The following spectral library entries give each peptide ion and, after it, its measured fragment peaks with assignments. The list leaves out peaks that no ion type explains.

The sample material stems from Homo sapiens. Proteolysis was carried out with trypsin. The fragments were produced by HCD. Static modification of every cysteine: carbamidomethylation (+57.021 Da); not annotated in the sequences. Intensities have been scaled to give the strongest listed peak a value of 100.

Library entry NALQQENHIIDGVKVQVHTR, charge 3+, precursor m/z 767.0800
158.092	100% "a2"
110.072	93% "imm(H)"
175.119	86% "y1"
338.182	77% "internal VHT"
186.087	61% "b2"
1023.621	56% "y9"
1251.722	45% "y11"
739.417	43% "y6"
1138.622	42% "y10"
101.071	34% "imm(Q)"
299.169	31% "b3"
867.512	30% "y7"
640.349	25% "y5"
512.298	25% "y4"
112.087	14% "imm(R-NH3)"
102.056	12% "imm(E)"
282.144	11% "b3-NH3"
413.226	10% "y3"
Certainty: 0.99

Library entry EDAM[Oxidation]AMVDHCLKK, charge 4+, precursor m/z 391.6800
129.103	100% "y1-H2O"
147.113	52% "y1"
445.139	52% "b4-H2O"
130.087	35% "y1-NH3"
110.072	33% "imm(H)"
298.102	21% "b3-H2O"
548.325	16% "y4"
516.179	14% "b5-H2O"
800.406	13% "y6"
275.208	12% "y2"
685.383	11% "y5"
227.067	11% "b2-H2O"
413.124	10% "internal DHC"
534.191	10% "b5"
463.151	10% "b4"
316.116	9% "b3"
512.194	7% "internal VDHC"
352.162	7% "internal VDH"
133.044	6% "imm(C(cam))"
Certainty: 0.99

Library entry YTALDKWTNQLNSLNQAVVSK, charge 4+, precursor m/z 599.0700
745.421	100% "y7"
136.076	88% "imm(Y)"
237.124	50% "a2"
234.145	46% "y2"
503.319	44% "y5"
333.213	41% "y3"
265.118	35% "b2"
432.282	32% "y4"
129.102	29% "y1-H2O"
318.145	28% "b3-H2O"
243.109	27% "internal NQ"
247.108	25% "b2-H2O"
631.378	25% "y6"
314.146	22% "internal NQA"
611.299	21% "b10 2+"
728.395	20% "y7-NH3"
413.216	19% "internal NQAV"
768.378	14% "b13 2+"
202.083	14% "internal NS"
147.113	14% "y1"
614.347	13% "y6-NH3"
356.191	12% "internal NQL"
1221.591	10% "b10"
336.155	10% "b3"
315.166	9% "internal LNS"
228.134	9% "internal LN"
1059.576	9% "y10"
979.495	9% "b8"
759.867	8% "b13-NH3 2+"
216.134	8% "y2-H2O"
759.371	8% "b13-H2O 2+"
159.092	7% "imm(W)"
130.087	7% "y1-NH3"
659.328	7% "b11-NH3 2+"
299.172	7% "internal QAV"
1093.528	6% "b9"
1042.552	6% "y10-NH3"
Certainty: 0.99

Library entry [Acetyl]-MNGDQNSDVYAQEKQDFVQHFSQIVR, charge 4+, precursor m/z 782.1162
749.431	100% "y6"
174.058	97% "b1"
1062.039	96% "y17 2+"
886.489	92% "y7"
146.063	89% "a1"
980.504	81% "y16 2+"
602.362	72% "y5"
1014.548	60% "y8"
846.750	57% "y21 3+"
808.737	57% "y20 3+"
172.072	55% "internal NG"
708.361	52% "y17 3+"
287.099	50% "internal NGD"
780.058	46% "y19 3+ isotope"
1213.104	44% "y20 2+ isotope"
443.748	44% "y7 2+"
816.436	40% "y13 2+"
741.718	40% "y18 3+ isotope"
175.119	37% "y1"
630.846	36% "y10 2+"
880.958	34% "y14 2+"
936.476	34% "y15-NH3 2+"
1111.570	34% "y18 2+"
1169.086	33% "y19 2+"
779.727	27% "y19 3+"
654.008	27% "y16 3+"
741.386	26% "y18 3+"
944.986	26% "y15 2+"
1212.605	25% "y20 2+"
946.791	25% "y24 3+"
752.389	22% "y12 2+"
136.076	20% "imm(Y)"
1113.613	20% "y9"
927.784	19% "y23 3+"
345.123	19% "b3"
1260.680	18% "y10"
499.273	18% "y8-H2O 2+ isotope"
110.072	18% "imm(H)"
317.110	17% "internal NSD"
144.077	16% "internal NG-CO"
1053.529	16% "y17-NH3 2+"
415.158	16% "internal NGDQ"
498.774	16% "y8-H2O 2+"
202.082	16% "internal NS"
743.879	15% "y12-NH3 2+"
Certainty: 0.99

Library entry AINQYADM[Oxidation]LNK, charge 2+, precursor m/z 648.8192
157.134	100% "a2"
707.341	70% "y6"
870.405	49% "y7"
243.110	48% "internal NQ"
636.306	34% "y5"
185.129	28% "b2"
129.102	26% "y1-H2O"
261.156	22% "y2"
643.340	22% "y6-CH4SO"
457.279	21% "y4-CH4SO"
521.277	18% "y4"
1048.507	16% "y9-CH4SO"
136.076	11% "imm(Y)"
1112.506	10% "y9"
572.306	9% "y5-CH4SO"
406.172	9% "internal NQY"
130.086	8% "y1-NH3"
981.435	8% "y8-NH3"
374.242	8% "y3"
334.107	8% "internal ADM[Oxidation]"
147.113	7% "y1"
Certainty: 0.99